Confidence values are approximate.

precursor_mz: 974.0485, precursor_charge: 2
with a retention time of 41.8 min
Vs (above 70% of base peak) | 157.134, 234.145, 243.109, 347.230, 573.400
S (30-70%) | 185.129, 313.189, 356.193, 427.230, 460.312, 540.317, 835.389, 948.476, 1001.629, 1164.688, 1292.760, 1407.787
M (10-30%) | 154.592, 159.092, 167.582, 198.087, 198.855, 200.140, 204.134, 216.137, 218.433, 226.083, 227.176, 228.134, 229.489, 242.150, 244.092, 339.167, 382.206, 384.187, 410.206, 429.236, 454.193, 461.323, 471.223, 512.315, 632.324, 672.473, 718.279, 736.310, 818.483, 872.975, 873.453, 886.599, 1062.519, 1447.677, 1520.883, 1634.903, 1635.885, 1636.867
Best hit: AIQNLDQYDTLVIIISK (confidence 99%)
Molecular formula: C88H147N21O28 | Precursor mass error: +5.1 ppm | Cleavages seen: 13 of 16
Matched peaks: 157.134 [a2+] | 185.129 [b2+] | 200.140 [internal NL-CO] | 216.137 [y2-H2O+] | 227.176 [internal II] | 228.134 [internal NL] | 234.145 [y2+] | 242.150 [internal IQ] | 243.109 [internal QN] | 244.092 [internal DQ] | 313.189 [b3+] | 347.230 [y3+] | 356.193 [internal IQN] | 410.206 [b4-NH3+] | 427.230 [b4+] | 429.236 [internal DTLV] | 460.312 [y4+] | 471.223 [internal QNLD] | 540.317 [b5+] | 573.400 [y5+] | 672.473 [y6+] | 872.975 [y15-H2O++] | 886.599 [y8+] | 1001.629 [y9+] | 1164.688 [y10+] | 1292.760 [y11+] | 1407.787 [y12+] | 1520.883 [y13+] | 1634.903 [y14+]

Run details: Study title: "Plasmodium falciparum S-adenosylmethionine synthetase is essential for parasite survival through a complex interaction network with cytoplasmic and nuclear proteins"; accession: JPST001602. Experimental condition: organism: Plasmodium falciparum; strain: NF54; extract: streptavidin pull-down of biotinylated proteins; method: nanoLC-MS/MS Orbitrap Exploris 480 DDA positive mode. The proteins were cleaved with trypsin. Fragmentation mode: HCD.